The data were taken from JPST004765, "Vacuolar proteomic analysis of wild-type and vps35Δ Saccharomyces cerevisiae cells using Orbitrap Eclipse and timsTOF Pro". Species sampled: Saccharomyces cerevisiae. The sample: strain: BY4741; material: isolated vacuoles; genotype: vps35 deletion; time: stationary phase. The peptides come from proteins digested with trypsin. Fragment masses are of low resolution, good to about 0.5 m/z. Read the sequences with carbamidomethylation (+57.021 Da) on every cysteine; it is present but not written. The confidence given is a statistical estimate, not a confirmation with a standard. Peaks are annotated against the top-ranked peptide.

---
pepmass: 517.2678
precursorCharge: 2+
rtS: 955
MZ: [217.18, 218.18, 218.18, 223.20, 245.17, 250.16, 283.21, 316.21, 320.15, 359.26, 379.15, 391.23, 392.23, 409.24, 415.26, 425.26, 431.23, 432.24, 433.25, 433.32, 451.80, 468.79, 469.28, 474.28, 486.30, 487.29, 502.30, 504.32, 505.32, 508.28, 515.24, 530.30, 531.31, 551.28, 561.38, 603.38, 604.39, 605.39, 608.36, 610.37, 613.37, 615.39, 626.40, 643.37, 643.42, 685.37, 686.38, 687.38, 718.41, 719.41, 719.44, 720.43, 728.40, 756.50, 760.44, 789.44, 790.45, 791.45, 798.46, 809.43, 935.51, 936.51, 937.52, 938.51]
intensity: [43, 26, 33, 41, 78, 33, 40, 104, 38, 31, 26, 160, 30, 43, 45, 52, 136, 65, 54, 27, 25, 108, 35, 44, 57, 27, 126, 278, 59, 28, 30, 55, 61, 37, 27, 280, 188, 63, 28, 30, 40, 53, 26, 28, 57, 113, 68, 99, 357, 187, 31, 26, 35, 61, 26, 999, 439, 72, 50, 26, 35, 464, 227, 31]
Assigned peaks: {"y3+ +SER": 391.23, "y4+ +L": 504.32, "y5+ +V": 603.38, "y6+ +D": 718.41, "y7+ +A": 789.44, "y8+ +F": 936.51, "y8++": 468.79, "b2+ +PF": 245.17, "b3+ +A": 316.21, "b4+ +D": 431.23, "b5+ +V": 530.30, "b6+ +L": 643.42, "y4-H2O+": 486.30, "a2+": 217.18, "a5+": 502.30, "a6+": 615.39, "y3+ isotope": 392.23, "y4+ isotope": 505.32, "y6+ isotope": 719.41, "y7+ isotope": 790.45, "y8+ isotope": 937.52}
Ranked matches: {"PFADVLSER": "firm, 99%"}
Mods: none
Molecular formula: C46H72N12O15
Error: -2.9 ppm
Intensity explained: 69%
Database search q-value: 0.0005
Protein: 1,4-alpha-glucan-branching enzyme (GLC3, P32775)
Protein's organism: Saccharomyces cerevisiae
Order not fixed by the main ion series: S7-R9